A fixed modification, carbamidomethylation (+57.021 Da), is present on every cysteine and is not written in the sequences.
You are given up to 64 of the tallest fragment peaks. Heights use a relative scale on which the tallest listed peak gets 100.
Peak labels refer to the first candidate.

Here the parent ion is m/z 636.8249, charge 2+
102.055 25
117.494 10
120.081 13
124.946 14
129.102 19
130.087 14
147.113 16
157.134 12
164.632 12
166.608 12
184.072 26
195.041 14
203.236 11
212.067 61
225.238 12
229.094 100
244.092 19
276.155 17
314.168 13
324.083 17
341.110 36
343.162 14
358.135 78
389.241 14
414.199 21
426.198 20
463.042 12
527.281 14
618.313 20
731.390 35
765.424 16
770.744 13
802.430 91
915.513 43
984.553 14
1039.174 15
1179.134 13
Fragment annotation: y1 (147.11), y2 (276.16), y3 (389.24), y5 (618.31), y6 (731.39), y7 (802.43), y8 (915.51), b2 (229.09), b3 (358.14), y1-H2O (129.10), y1-NH3 (130.09), b2-NH3 (212.07), b3-NH3 (341.11), internal NE (244.09), internal IND (343.16), internal AIND (414.20), imm(E) (102.06)
First choice: NNEIAINDIEK, 99%
Modified residues: none
Formula: C53H89N15O21
Calculated mass: 1271.6357 Da
Error: -0.4 ppm
Cleavages seen: 8 of 10
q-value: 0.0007
Observed mass: 1271.635 Da

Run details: The digestion used trypsin. Fragmentation: HCD; instrument: Q Exactive HF.